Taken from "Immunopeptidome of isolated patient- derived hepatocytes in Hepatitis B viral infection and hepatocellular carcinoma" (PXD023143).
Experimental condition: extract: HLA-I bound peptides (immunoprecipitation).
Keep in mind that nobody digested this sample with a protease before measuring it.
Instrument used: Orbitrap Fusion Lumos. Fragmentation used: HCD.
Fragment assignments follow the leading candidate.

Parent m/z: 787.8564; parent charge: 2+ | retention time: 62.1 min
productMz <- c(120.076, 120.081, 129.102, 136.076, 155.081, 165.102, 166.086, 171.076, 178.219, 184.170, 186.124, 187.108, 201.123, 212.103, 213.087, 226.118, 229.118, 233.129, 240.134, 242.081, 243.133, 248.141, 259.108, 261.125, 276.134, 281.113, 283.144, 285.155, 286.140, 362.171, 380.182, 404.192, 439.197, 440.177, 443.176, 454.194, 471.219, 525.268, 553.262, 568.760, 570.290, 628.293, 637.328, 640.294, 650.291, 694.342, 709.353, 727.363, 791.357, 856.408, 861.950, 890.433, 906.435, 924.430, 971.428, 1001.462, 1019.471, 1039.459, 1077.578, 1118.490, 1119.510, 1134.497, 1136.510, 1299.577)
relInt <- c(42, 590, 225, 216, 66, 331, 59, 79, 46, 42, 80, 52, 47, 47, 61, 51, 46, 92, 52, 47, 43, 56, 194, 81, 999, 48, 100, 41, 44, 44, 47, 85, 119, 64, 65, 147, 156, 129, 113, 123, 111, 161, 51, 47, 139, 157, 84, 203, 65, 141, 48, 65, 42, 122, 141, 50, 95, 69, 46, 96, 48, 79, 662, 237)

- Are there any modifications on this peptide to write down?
  No.

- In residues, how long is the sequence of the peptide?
  The peptide is 13 residues long.

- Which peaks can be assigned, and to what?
  y1 (166.086); y2 (281.113); y6 (694.342); y8 (924.430); y9 (1039.459); y10 (1136.510); y10^2 (568.760); y11 (1299.577); y11^2 (650.291); b2 (276.134); b3 (439.197); y10-H2O (1118.490); b2-NH3 (259.108); a2 (248.141); internal GK (186.124); internal VE-CO (201.123); internal PD (213.087); internal VE (229.118); internal YP-CO (233.129); internal YP (261.125); internal PDTE (443.176); internal PDTEGK (628.293); immonium F (120.081); immonium Y (136.076)

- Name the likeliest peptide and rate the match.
  FQYPDTEGKVEDF [high]